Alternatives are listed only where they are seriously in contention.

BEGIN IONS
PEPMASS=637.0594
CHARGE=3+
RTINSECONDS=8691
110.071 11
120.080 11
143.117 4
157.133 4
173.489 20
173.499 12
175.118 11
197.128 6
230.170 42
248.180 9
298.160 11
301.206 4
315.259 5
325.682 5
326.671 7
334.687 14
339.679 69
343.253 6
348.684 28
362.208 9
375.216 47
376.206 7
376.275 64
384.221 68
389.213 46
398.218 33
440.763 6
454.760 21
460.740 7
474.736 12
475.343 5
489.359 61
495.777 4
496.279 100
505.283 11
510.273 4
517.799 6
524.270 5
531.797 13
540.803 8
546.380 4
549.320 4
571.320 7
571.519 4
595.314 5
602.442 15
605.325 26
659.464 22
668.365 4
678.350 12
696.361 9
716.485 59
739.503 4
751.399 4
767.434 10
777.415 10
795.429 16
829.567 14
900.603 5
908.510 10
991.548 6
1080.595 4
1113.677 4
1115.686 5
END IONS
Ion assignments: 496.28 is b7-H2O++; 339.68 is b4-H2O++; 376.28 is y1; 489.36 is y2; 716.49 is y5; 389.21 is b5-H2O++; 230.17 is tag ion; 398.22 is b5++; 348.68 is b4++; 659.46 is y4; 454.76 is b6++; 795.43 is b5; 602.44 is y3; 829.57 is y6; 531.80 is b8-H2O++; 678.35 is b4-H2O; 298.16 is b3++; 110.07 is Imm-H; 505.28 is b7++; 777.42 is b5-H2O; 767.43 is a5; 908.51 is b6; 696.36 is b4; 540.80 is b8++; 991.55 is b7-H2O; 900.60 is y7; 595.31 is b3; 1080.60 is b8; 668.37 is a4
Shortlist:
1) (tmt)-H(cam)GNTVLTALGGILK(tmt) (70%)
Precursor neutral mass: 1908.156 Da

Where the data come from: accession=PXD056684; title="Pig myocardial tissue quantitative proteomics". Sample organism: Sus scrofa domesticus. Experimental condition: strain: Large White; material: myocardial tissue. Digest: trypsin. Instrument: Orbitrap Fusion; fragmentation: HCD.